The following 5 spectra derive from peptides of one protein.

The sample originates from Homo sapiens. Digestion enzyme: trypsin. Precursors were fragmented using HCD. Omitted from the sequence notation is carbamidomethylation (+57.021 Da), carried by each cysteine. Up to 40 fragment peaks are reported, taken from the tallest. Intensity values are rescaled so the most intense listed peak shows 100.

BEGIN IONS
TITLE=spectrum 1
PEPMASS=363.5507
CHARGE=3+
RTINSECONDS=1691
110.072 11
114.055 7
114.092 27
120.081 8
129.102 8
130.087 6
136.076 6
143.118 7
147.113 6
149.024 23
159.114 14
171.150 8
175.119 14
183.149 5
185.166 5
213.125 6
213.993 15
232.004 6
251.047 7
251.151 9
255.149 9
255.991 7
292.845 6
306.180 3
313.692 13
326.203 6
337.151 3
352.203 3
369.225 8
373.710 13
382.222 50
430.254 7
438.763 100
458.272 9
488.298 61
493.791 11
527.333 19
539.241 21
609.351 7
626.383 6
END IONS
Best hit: [Acetyl]-AVLHTRPPR
Probability correct: 99%
Marked peaks:
mz,ion
438.763,y7^2
488.298,y8^2
382.222,y6^2
175.119,y1
313.692,y5^2
373.710,y6-NH3^2
110.072,imm H
255.149,y2-NH3
251.151,internal-LH
369.225,y3
114.055,b1
609.351,y5-NH3
430.254,y7-NH3^2
292.845,y7^3
213.125,b2
626.383,y5
352.203,y3-NH3

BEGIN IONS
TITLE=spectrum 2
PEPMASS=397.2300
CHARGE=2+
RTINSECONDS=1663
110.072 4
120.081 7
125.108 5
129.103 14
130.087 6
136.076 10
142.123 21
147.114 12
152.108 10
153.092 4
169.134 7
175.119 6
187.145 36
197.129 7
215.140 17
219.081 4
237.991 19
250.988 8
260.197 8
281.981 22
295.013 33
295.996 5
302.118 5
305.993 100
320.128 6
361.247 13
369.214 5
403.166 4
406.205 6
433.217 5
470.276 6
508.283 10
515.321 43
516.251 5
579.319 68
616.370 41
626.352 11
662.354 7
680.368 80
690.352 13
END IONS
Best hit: LTAM[Oxidation]TLK
Probability correct: 99%
Marked peaks:
mz,ion
680.368,y6
579.319,y5
515.321,y5-CH4SO
616.370,y6-CH4SO
187.145,a2
215.140,b2
129.103,y1-H2O
361.247,y3
147.114,y1
508.283,y4
260.197,y2
662.354,y6-H2O
197.129,b2-H2O
130.087,y1-NH3
320.128,internal-TAM[Oxidation]
369.214,b4-CH4SO
433.217,b4
516.251,b5-H2O
302.118,internal-TAM[Oxidation]-H2O

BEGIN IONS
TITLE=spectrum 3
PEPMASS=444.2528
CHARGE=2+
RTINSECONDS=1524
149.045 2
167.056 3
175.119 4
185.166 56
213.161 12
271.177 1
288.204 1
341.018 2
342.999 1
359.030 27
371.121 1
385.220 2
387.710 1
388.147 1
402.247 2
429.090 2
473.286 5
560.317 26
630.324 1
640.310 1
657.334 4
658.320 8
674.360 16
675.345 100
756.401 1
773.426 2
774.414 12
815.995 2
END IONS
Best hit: LVN[Deamidated]SANIR
Probability correct: 99%
Marked peaks:
mz,ion
675.345,y6
185.166,a2
560.317,y5
213.161,b2
774.414,y7
658.320,y6-NH3
473.286,y4
175.119,y1
657.334,y6-H2O
402.247,y3
385.220,y3-NH3
387.710,y7^2
388.147,internal-N[Deamidated]SAN
288.204,y2
756.401,y7-H2O
271.177,y2-NH3

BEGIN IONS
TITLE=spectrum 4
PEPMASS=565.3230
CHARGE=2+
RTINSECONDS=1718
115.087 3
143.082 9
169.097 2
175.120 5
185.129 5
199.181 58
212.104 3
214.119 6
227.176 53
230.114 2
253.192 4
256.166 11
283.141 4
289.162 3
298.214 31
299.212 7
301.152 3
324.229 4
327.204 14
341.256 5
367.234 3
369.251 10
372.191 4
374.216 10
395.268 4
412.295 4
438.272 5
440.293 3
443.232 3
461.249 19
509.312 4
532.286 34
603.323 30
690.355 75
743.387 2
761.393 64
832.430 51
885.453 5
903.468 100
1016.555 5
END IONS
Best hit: LLAAASAASGAAR
Probability correct: 99%
Marked peaks:
mz,ion
903.468,y11
690.355,y8
761.393,y9
199.181,a2
227.176,b2
832.430,y10
532.286,y6
298.214,b3
603.323,y7
461.249,y5
327.204,internal-LAAA
256.166,internal-LAA
374.216,y4
369.251,b4
143.082,internal-AA
214.119,internal-AAA
175.120,y1
885.453,y11-H2O
185.129,internal-LA
341.256,a4
1016.555,y12
509.312,b6-H2O
412.295,a5
372.191,y9-H2O^2
440.293,b5
115.087,internal-AA-CO
212.104,internal-AAS-H2O
301.152,internal-AAAS
743.387,y9-H2O
230.114,internal-AAS

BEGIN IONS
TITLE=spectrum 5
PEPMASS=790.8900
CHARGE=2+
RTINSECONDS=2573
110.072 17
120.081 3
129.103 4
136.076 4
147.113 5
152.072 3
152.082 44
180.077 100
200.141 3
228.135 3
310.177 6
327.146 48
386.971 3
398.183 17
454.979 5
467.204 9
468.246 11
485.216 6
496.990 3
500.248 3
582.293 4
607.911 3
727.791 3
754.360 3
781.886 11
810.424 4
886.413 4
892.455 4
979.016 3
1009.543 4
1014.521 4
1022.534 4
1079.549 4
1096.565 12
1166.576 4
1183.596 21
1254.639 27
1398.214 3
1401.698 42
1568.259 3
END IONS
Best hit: [Acetyl]-HFASSSLNLNSAYK
Probability correct: 99%
Marked peaks:
mz,ion
180.077,b1
327.146,b2
152.082,a1
1401.698,y13
1254.639,y12
1183.596,y11
398.183,b3
110.072,imm H
1096.565,y10
781.886,precursor-H2O^2
468.246,y4
467.204,b4-H2O
310.177,y2
485.216,b4
147.113,y1
1009.543,y9
1166.576,y11-NH3
129.103,y1-H2O
582.293,y5
886.413,b8
1079.549,y10-NH3
136.076,imm Y
754.360,b7-H2O
200.141,internal-LN-CO
500.248,b9^2
120.081,imm F
228.135,internal-LN

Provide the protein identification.
Nocturnin (NOCT, Q9UK39).

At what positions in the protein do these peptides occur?
LLAAASAASGAAR (46-58), AVLHTRPPR (116-124), LVNSANIR (247-254), LTAMTLK (255-261), HFASSSLNLNSAYK (336-349).

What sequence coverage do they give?
12% of the sequence (51 out of 431 residues).